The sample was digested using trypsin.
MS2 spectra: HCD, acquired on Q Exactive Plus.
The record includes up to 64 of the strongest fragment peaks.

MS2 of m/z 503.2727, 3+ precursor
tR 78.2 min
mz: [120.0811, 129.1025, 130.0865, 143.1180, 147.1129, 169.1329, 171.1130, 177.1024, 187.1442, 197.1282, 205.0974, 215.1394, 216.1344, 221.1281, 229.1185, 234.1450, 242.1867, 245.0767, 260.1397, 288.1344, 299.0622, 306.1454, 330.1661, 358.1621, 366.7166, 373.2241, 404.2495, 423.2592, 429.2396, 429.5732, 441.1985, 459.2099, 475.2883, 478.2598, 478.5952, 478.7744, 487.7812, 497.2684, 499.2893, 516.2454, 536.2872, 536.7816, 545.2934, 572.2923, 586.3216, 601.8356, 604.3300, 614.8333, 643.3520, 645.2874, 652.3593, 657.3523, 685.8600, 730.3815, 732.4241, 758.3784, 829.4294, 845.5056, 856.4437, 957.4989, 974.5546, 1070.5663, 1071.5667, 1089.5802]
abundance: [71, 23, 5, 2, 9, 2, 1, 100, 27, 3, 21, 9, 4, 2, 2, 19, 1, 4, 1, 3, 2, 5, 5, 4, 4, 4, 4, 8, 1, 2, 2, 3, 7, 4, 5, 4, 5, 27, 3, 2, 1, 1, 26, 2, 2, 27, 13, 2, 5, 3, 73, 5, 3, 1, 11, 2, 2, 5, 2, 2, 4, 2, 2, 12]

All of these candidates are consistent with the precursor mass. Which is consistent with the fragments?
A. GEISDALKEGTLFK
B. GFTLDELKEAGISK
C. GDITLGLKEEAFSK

B

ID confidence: high
Ion assignments:
immonium F 120.08
y1-H2O 129.10
y1-NH3 130.09
int. GI-CO 143.12
y1 147.11
int. GI 171.11
a2 177.10
int. TL-CO 187.14
int. TL-H2O 197.13
b2 205.10
int. TL 215.14
y2-H2O 216.13
int. LD 229.12
y2 234.15
int. LK 242.19
int. DE 245.08
b3-H2O 288.13
b3 306.15
int. TLD 330.17
int. LDE 358.16
y7²⁺ 366.72
y4 404.25
y8²⁺ 423.26
int. TLDE 459.21
y5 475.29
y9-H2O²⁺ 478.77
y9²⁺ 487.78
parent-H2O³⁺ 497.27
b5-H2O 516.25
y10-H2O²⁺ 536.29
y10-NH3²⁺ 536.78
y10²⁺ 545.29
b11-H2O²⁺ 572.29
y6-H2O 586.32
y11²⁺ 601.84
y6 604.33
y12-H2O²⁺ 643.35
b6-H2O 645.29
y12²⁺ 652.36
y7 732.42
b7-H2O 758.38
y8 845.51
y9 974.55
y10-H2O 1071.57
y10 1089.58